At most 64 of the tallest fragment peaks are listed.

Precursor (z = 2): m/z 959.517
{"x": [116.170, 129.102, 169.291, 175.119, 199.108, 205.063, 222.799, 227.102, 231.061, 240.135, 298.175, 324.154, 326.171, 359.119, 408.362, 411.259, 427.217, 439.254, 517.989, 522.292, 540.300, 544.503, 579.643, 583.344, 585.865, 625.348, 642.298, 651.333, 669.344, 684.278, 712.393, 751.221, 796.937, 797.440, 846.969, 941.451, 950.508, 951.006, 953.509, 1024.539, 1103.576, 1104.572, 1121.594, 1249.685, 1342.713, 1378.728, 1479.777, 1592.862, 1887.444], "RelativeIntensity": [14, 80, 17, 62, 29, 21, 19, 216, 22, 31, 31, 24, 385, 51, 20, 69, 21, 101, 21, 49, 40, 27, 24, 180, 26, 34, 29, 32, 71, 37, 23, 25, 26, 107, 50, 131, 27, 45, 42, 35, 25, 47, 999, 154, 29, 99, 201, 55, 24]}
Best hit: PEVITEKPAGTETVYKR, 0.99
Modified residues: none | Bond coverage: 9 of 16 | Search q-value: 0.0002 | Residues whose order the peaks leave open: P1-E2, G10-K16
Identified fragments:
| m/z | ion |
|---|---|
| 175.119 | y(1) |
| 953.509 | y(8) |
| 1024.539 | y(9) |
| 1121.594 | y(10) |
| 1249.685 | y(11) |
| 625.348 | y(11)^2 |
| 1378.728 | y(12) |
| 1479.777 | y(13) |
| 1592.862 | y(14) |
| 796.937 | y(14)^2 |
| 227.102 | b(2) |
| 326.171 | b(3) |
| 439.254 | b(4) |
| 540.300 | b(5) |
| 669.344 | b(6) |
| 797.440 | b(7) |
| 1103.576 | y(10)-18 |
| 1104.572 | y(10)-17 |
| 522.292 | b(5)-18 |
| 651.333 | b(6)-18 |
| 199.108 | a(2) |
| 298.175 | a(3) |
| 411.259 | a(4) |
| 950.508 | prec-18^2 |
| 951.006 | prec-17^2 |

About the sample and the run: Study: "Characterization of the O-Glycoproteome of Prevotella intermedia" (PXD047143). Sample from Prevotella intermedia ATCC 25611 = DSM 20706. The sample: strain: ATCC 25611. Enzyme used for proteolysis: trypsin. Acquisition instrument: Orbitrap Fusion Lumos.